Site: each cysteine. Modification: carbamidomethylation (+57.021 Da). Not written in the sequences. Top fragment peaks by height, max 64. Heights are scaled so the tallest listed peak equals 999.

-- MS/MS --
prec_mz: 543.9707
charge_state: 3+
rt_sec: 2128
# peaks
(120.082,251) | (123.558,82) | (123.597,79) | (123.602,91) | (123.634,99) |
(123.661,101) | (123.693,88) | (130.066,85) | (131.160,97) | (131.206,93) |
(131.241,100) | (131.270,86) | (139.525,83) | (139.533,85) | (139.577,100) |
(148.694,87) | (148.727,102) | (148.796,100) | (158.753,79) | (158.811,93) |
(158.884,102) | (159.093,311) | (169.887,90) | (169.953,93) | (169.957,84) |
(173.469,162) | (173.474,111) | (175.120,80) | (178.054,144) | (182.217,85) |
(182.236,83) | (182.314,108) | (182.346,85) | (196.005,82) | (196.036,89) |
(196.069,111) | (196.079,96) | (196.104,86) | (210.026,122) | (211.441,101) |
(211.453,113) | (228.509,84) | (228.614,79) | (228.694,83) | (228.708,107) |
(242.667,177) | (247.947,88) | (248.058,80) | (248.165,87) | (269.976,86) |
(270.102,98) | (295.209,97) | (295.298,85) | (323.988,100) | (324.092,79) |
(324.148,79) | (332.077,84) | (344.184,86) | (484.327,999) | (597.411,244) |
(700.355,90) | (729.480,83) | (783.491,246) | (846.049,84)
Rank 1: TEILNEFWLPVIR
Conf.: 0.99
Chemical formula: C78H120N18O20; Calculated monoisotopic mass: 1628.8926 Da; Share of listed intensity explained: 32%; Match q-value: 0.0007; Precursor neutral mass: 1628.890 Da
What each peak is: 120.08 = imm(F) | 159.09 = imm(W) | 175.12 = y1+ | 242.67 = y4++ | 344.18 = b3+ | 484.33 = y4+ | 597.41 = y5+ | 700.36 = b6+ | 783.49 = y6+

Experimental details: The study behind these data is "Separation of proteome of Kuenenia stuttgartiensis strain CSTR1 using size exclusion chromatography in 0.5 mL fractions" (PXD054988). Organism of origin: Candidatus Kuenenia stuttgartensis. Protease used: trypsin. Acquired on Orbitrap Fusion with HCD.